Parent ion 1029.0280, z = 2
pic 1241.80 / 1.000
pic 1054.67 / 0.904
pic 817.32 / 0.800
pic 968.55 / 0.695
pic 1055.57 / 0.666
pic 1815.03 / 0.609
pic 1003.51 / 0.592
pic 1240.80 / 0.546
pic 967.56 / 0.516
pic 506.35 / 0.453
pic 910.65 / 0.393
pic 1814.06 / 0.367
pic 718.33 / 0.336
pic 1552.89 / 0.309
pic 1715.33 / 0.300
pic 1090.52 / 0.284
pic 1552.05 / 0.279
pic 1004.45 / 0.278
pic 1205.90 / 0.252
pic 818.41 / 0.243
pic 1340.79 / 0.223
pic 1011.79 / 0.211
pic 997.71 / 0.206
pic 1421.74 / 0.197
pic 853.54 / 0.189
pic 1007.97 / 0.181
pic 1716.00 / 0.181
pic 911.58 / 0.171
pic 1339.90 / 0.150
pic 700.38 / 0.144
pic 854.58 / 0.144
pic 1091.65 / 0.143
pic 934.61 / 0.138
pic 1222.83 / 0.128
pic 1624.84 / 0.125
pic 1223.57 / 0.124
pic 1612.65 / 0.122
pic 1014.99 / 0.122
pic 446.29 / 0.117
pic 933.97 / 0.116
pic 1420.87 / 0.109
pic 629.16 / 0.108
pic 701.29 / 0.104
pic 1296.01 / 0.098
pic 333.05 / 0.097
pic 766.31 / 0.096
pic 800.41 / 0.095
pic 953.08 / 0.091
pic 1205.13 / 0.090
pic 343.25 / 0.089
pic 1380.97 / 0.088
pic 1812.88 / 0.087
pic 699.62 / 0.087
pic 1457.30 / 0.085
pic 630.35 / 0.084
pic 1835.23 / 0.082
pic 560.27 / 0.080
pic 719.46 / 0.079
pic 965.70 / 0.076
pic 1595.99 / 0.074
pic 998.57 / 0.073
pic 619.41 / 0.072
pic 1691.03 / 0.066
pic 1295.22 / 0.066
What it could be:
- [+43.0058]-FAALNSAVWSGGSFIYVPK [very likely, 90%]
Modified residues: carbamylation on the N-terminus
Chemical formula: C98H141N23O26
Calculated mass: 2056.0418 Da
Precursor error: -0.2 ppm
Explained intensity: 60%
Organism: Bacillus subtilis
Ion assignments: b3 (333.05), y3 (343.25), b4 (446.29), y4 (506.35), b5 (560.27), b6-H2O (629.16), b7-H2O (700.38), b7 (718.33), b7 M+1 (719.46), y6 (766.31), b8-NH3 (800.41), b8 (817.32), b8 M+1 (818.41), y7 (853.54), y8 (910.65), y8 M+1 (911.58), y18++ (933.97), y9 (967.56), b9 (1003.51), b9 M+1 (1004.45), y10 (1054.67), y10 M+1 (1055.57), b10 (1090.52), b10 M+1 (1091.65), y11-NH3 (1223.57), y11 (1240.80), y12 (1339.90), b14-NH3 (1421.74), b15 (1552.05), b15 M+1 (1552.89), b17 (1814.06)

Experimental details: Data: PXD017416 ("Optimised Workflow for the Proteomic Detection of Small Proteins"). Taxon: Bacillus subtilis subsp. subtilis str. 168. Recorded for this sample: strain: 168 trp+; material: cells; extract: Lys-C digest; method: LTQ Orbitrap Elite, CID. Dissociation method: CID. Fragment tolerance: 0.5 m/z.